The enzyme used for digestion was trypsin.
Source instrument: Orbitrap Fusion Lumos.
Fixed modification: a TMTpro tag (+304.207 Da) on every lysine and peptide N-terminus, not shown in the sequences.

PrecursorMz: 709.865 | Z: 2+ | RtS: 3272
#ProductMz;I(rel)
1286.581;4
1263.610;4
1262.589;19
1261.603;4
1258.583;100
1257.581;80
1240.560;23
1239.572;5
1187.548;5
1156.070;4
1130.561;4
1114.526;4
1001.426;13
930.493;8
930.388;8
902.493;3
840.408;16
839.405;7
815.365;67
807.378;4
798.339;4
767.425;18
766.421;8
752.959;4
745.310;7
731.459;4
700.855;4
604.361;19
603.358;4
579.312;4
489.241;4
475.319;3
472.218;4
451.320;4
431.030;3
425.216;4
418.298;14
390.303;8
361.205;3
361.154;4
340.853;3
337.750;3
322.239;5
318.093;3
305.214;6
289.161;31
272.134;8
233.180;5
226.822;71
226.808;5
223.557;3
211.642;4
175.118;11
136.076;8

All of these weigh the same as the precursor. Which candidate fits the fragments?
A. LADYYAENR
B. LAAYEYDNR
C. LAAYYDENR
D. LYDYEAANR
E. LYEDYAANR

A fits best.

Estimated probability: 99%
Peak annotations:
- imm(Y), 136.076
- y1, 175.118
- y2-NH3, 272.134
- y2, 289.161
- whole tag, 305.214
- a1, 390.303
- b1, 418.298
- y4-NH3, 472.218
- y4, 489.241
- b3, 604.361
- precursor-H2O(2+), 700.855
- b4, 767.425
- y6-NH3, 798.339
- y6, 815.365
- a5, 902.493
- y7, 930.388
- b5, 930.493
- y8, 1001.426
- b7, 1130.561